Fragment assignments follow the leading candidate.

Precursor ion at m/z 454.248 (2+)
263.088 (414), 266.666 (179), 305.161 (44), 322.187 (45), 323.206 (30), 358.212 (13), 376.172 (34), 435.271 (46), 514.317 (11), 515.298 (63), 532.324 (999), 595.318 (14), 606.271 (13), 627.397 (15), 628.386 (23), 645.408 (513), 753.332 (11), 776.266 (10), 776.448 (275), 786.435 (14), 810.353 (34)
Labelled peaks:
b_2+ 263.088
y_4++ 266.666
y_2-NH3+ 305.161
y_2+ 322.187
y_5++ 323.206
internal PLF 358.212
b_3+ 376.172
y_3+ 435.271
y_4-H2O+ 514.317
y_4-NH3+ 515.298
y_4+ 532.324
y_5-NH3+ 628.386
y_5+ 645.408
y_6+ 776.448
Likeliest peptide: MMLPLFR
Reliability: very high
Intensity explained: 96%
Cleavages seen: 5 of 6
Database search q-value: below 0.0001
Protein: Tryptophan 2,3-dioxygenase (Q4VPT1)
Neutral mass: 906.481 Da
Stretches of unproven order: F6-R7

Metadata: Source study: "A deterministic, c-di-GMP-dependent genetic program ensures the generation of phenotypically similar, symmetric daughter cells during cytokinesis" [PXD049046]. The sample under study is from Myxococcus xanthus. Sample details: material: cells; treatment: biotin 100 µM and cephalexin 35 µg/ml; time: 4 h; medium: 1% CTT liquid medium; extract: streptavidin enrichment of biotinylated proteins, on-bead tryptic digest. Proteins were digested with trypsin. These are HCD spectra acquired on Orbitrap Exploris 480.